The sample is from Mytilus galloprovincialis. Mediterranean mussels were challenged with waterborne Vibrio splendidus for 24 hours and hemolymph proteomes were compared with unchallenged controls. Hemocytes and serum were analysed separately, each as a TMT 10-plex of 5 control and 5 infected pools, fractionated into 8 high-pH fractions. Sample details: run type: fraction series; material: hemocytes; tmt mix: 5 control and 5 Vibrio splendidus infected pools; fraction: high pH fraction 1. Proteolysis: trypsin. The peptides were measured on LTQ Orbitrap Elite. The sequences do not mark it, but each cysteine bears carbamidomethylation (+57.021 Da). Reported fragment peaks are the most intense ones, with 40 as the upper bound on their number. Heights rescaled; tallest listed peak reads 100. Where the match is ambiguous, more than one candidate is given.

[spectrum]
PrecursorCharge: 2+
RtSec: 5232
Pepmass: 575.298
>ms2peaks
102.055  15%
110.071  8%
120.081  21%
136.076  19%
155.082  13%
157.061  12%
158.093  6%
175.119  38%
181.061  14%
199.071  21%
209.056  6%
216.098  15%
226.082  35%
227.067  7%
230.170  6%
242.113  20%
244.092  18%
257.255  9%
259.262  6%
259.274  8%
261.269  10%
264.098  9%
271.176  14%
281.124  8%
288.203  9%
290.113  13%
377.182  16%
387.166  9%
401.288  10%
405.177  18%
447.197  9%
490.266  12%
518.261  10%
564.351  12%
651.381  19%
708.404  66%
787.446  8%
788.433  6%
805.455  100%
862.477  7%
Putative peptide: ENTPGSYLIR
Match confidence: 0.99
Next best: -
Modified residues: none; Monoisotopic mass: 1148.5826 Da; Bond coverage: 8 of 9; Order not fixed by the main ion series: E1-N2
Assignments: 102.055: a(1)+, 136.076: imm. Y, 155.082: int PG, 158.093: y(1)-NH3+, 175.119: y(1)+, 216.098: a(2)+, 226.082: b(2)-H2O+, 227.067: b(2)-NH3+, 242.113: int PGS, 244.092: b(2)+, 271.176: y(2)-NH3+, 288.203: y(2)+, 401.288: y(3)+, 405.177: int PGSY, 518.261: int PGSYL, 564.351: y(4)+, 651.381: y(5)+, 708.404: y(6)+, 787.446: y(7)-H2O+, 788.433: y(7)-NH3+, 805.455: y(7)+